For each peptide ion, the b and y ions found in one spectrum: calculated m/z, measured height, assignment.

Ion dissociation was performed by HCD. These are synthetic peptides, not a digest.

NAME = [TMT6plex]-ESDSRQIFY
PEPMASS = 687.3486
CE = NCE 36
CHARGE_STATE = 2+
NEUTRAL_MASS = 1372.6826
Product m/z	INTENSITY	assignment
182.081	60	y1
329.150	120	y2
359.213	140	b1
402.706	280	b5 2+
446.245	50	b2
466.735	170	b6 2+
523.277	120	b7 2+
561.272	869	b3
596.812	140	b8 2+
648.304	120	b4
726.393	20	y5
804.405	100	b5
813.425	999	y6
928.452	20	y7
932.464	20	b6
1015.484	190	y8
1045.548	20	b7

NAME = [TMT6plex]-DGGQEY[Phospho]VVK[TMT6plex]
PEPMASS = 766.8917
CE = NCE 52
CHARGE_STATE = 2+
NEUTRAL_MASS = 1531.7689
Product m/z	INTENSITY	assignment
345.197	999	b1
376.276	649	y1
402.219	330	b2
459.240	470	b3
475.344	230	y2
574.413	90	y3
587.299	589	b4
716.341	669	b5
959.371	80	b6

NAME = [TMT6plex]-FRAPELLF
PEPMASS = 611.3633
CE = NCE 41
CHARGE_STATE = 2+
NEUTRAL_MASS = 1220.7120
Product m/z	INTENSITY	assignment
166.086	160	y1
279.170	70	y2
351.218	110	b4 2+
415.740	969	b5 2+
472.282	200	b6 2+
528.824	30	b7 2+
533.340	40	b2
604.377	80	b3
701.430	30	b4
830.472	999	b5
943.556	180	b6

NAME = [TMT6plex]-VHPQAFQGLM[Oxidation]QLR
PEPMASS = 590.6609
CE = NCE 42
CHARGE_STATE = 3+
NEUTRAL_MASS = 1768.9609
Product m/z	INTENSITY	assignment
175.119	170	y1
233.652	80	b2 2+
282.179	50	b3 2+
288.203	50	y2
329.239	809	b1
346.208	579	b4 2+
381.727	210	b5 2+
416.262	60	y3
455.261	30	b6 2+
466.298	999	b2
547.801	20	b8 2+
563.297	20	y4
691.409	30	b4
733.403	30	y6
762.446	20	b5
861.461	20	y7
909.514	10	b6

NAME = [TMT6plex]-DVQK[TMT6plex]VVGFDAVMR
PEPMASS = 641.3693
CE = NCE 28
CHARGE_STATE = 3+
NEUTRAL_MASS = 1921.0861
Product m/z	INTENSITY	assignment
175.119	310	y1
306.159	20	y2
345.197	140	b1
444.266	40	b2
465.295	190	b4 2+
476.265	629	y4
514.829	340	b5 2+
564.363	430	b6 2+
592.874	90	b7 2+
666.408	80	b8 2+
723.922	999	b9 2+
739.921	60	y11 2+
759.440	210	b10 2+
789.455	160	y12 2+
795.382	140	y7
808.974	280	b11 2+
874.495	150	b12 2+
894.450	110	y8
993.519	40	y9

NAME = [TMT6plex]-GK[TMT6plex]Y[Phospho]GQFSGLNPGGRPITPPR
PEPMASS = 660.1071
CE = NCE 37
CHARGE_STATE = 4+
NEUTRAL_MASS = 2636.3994
Product m/z	INTENSITY	assignment
175.119	360	y1
272.172	30	y2
287.192	60	b1
322.728	40	b2 2+
340.708	90	y6 2+
369.224	240	y3
418.759	40	y7 2+
444.243	90	b3 2+
447.269	50	y8 2+
470.272	150	y4
472.754	70	b4 2+
524.307	320	y10 2+
536.783	380	b5 2+
581.328	130	y11 2+
610.318	240	b6 2+
637.870	40	y12 2+
653.340	799	b14 3+
653.833	160	b7 2+
666.381	260	y13 2+
680.409	999	y6
682.344	350	b8 2+
709.897	310	y14 2+
723.385	80	b16 3+
738.886	280	b9 2+
757.068	210	b17 3+
783.431	260	y15 2+
789.419	100	b18 3+
795.908	569	b10 2+
821.770	420	b19 3+
847.460	70	y16 2+
872.945	50	b12 2+
875.971	110	y17 2+

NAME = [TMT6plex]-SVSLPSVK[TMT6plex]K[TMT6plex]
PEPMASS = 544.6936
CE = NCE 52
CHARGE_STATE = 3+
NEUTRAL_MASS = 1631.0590
Product m/z	INTENSITY	assignment
317.202	999	b1
367.270	10	y2 2+
376.276	519	y1
416.271	579	b2
416.805	10	y3 2+
460.321	20	y4 2+
503.303	899	b3
508.847	80	y5 2+
616.387	210	b4
658.439	20	y8 2+
713.440	10	b5
733.534	40	y2
800.472	50	b6
832.602	10	y3
919.634	30	y4
1016.687	60	y5

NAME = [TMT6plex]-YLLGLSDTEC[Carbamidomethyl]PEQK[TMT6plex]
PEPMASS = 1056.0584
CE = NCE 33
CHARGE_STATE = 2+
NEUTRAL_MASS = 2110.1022
Product m/z	INTENSITY	assignment
376.276	529	y1
393.234	949	b1
504.334	440	y2
506.318	999	b2
619.402	759	b3
633.377	40	y3
676.423	490	b4
730.430	789	y4
789.507	350	b5
859.945	10	y13 2+
876.539	130	b6
890.460	350	y5
991.566	390	b7
1019.503	120	y6
1092.614	70	b8
1120.551	340	y7
1221.656	130	b9
1235.578	110	y8
1322.610	230	y9
1381.687	120	b10
1435.694	60	y10
1492.715	250	y11
1605.799	90	y12
1607.782	50	b12
1718.883	50	y13
1735.841	20	b13

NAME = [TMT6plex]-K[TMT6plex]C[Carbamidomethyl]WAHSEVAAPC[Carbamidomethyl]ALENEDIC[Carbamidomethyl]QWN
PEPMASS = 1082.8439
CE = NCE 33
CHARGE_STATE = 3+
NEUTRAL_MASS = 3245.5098
Product m/z	INTENSITY	assignment
133.061	60	y1
319.140	120	y2
447.199	40	y3
467.273	10	b3 2+
502.791	30	b4 2+
587.428	30	b1
607.229	50	y4
614.837	100	b6 2+
679.358	390	b7 2+
728.892	430	b8 2+
747.459	10	b2
764.411	749	b9 2+
799.929	999	b10 2+
848.456	30	b11 2+
928.471	110	b12 2+
933.538	20	b3
963.990	180	b13 2+
1004.575	50	b4
1020.532	120	b14 2+
1085.053	140	b15 2+
1141.634	50	b5
1142.074	40	b16 2+
1206.596	50	b17 2+
1228.666	20	b6
1264.109	200	b18 2+
1320.651	40	b19 2+
1357.709	40	b7
1456.777	30	b8
1527.814	60	b9
1598.851	100	b10

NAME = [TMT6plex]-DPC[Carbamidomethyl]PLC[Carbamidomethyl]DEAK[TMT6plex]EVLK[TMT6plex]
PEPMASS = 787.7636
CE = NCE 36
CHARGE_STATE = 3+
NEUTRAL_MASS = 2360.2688
Product m/z	INTENSITY	assignment
345.197	999	b1
376.276	350	y1
442.250	30	b2
489.360	160	y2
537.868	60	y5 2+
573.387	150	y6 2+
588.428	160	y3
602.281	180	b3
637.908	300	y7 2+
695.421	50	y8 2+
699.333	10	b4
717.471	120	y4
775.437	70	y9 2+
812.417	50	b5
822.910	60	b10 2+
831.979	30	y10 2+
880.505	360	y11 2+
887.431	110	b11 2+
936.965	60	b12 2+
960.520	60	y12 2+
972.448	20	b6
993.507	40	b13 2+
1009.047	420	y13 2+
1074.729	40	y5
1087.475	140	b7
1216.518	50	b8
1287.555	20	b9
1389.835	20	y8
1549.866	20	y9
1760.003	20	y11

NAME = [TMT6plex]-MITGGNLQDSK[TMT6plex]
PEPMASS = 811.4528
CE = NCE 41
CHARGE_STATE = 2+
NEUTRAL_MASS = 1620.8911
Product m/z	INTENSITY	assignment
361.211	999	b1
376.276	220	y1
463.308	719	y2
474.295	390	b2
575.342	170	b3
578.335	190	y3
632.364	100	b4
689.385	160	b5
706.393	160	y4
803.428	300	b6
819.477	80	y5
916.512	100	b7
933.520	60	y6
990.542	40	y7
1044.571	60	b8
1047.563	90	y8
1148.611	100	y9
1159.598	100	b9
1246.630	10	b10
1261.695	50	y10